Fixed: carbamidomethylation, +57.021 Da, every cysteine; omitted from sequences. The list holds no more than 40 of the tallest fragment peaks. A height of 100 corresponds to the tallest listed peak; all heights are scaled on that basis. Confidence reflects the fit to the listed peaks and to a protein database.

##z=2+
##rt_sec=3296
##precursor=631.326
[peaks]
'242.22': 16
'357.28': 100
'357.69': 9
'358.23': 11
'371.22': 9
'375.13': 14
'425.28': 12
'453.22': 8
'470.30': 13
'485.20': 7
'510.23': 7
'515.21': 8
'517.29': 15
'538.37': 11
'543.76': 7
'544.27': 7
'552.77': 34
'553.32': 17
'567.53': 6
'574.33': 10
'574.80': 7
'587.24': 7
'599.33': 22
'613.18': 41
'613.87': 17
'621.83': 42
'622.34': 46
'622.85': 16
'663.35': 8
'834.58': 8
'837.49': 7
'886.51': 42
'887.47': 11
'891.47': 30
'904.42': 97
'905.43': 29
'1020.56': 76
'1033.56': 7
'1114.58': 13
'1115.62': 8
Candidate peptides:
1. IQEGPQALYSR: 0.95
PTMs: none
Formula: C55H88N16O18
Calculated mass: 1260.6463 Da
Bonds covered: 6 of 10
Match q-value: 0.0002
Protein: Methyltransferase domain-containing protein (AB1Y20_020333, A0AB34JX05)
Location: 251-261
Order not shown by the fragments: P5-A7, Y9-R11
Peak annotations:
y3+ 425.28
y4+ 538.37
y7+ 834.58
y8+ 891.47
y9+ 1020.56
y10++ 574.80
b2+ 242.22
b3+ 371.22
b8+ 837.49
p-H2O++ 622.34

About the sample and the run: The origin of the sample is Prymnesium parvum. Experimental condition: strain: 12B1; material: lyophilized cell pellet; extract: tryptic peptides (urea/SDS lysate). Protein digestion was performed with trypsin. Peptides were fragmented with CID and the spectra were recorded on Orbitrap Fusion. Expect fragment mass errors of up to 0.5 m/z.